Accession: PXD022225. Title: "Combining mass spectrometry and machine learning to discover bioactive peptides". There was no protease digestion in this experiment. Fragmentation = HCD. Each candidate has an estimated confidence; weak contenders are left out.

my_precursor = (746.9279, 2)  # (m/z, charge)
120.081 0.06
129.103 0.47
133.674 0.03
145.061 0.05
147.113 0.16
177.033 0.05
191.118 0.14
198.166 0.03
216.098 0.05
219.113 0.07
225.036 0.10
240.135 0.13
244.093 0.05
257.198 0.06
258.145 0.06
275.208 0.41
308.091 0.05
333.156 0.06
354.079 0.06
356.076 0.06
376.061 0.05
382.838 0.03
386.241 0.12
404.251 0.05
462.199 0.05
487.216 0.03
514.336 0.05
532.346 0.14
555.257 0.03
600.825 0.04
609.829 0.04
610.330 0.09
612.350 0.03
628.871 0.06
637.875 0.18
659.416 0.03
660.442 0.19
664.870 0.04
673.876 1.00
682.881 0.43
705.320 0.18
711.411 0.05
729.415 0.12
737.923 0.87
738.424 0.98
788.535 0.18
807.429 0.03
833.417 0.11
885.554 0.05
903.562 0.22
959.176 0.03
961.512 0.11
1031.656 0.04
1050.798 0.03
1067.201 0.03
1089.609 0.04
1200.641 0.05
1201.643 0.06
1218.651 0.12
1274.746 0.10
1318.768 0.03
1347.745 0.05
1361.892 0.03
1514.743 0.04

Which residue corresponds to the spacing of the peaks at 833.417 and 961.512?
Gap of 128.095 observed, consistent with residue mass 128.095 for lysine (K).

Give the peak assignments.
y1 +K = 147.11; y2 +K = 275.21; y3 +E = 404.25; y4 +K = 532.35; y5 +K = 660.44; y6 +K = 788.54; y7 +D = 903.56; y8 +K = 1031.66; y10 +NE = 1274.75; y10++ = 637.88; y11++ +F = 711.41; b2 +AF = 219.11; b3 +N = 333.16; b4 +E = 462.20; b6 +KD = 705.32; b7 +K = 833.42; b8 +K = 961.51; b9 +K = 1089.61; b10 +E = 1218.65; b10++ = 609.83; b11++ +K = 673.88; y1-H2O = 129.10; y2-H2O = 257.20; y3-H2O = 386.24; y4-H2O = 514.34; y7-H2O = 885.55; y10-H2O++ = 628.87; b10-H2O = 1200.64; b10-H2O++ = 600.83; b11-H2O++ = 664.87; a2 = 191.12; p-H2O++ = 737.92; internal NE-CO = 216.10; internal EK-H2O = 240.14; internal NE = 244.09; internal EK = 258.15; internal NEKD = 487.22; imm. F = 120.08; p-H2O++ isotope = 738.42; b10-H2O isotope = 1201.64

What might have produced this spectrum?
#1 AFNEKDKKKEKK [near certain]

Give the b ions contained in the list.
b2, b3, b4, b6, b7, b8, b9, b10 and b11.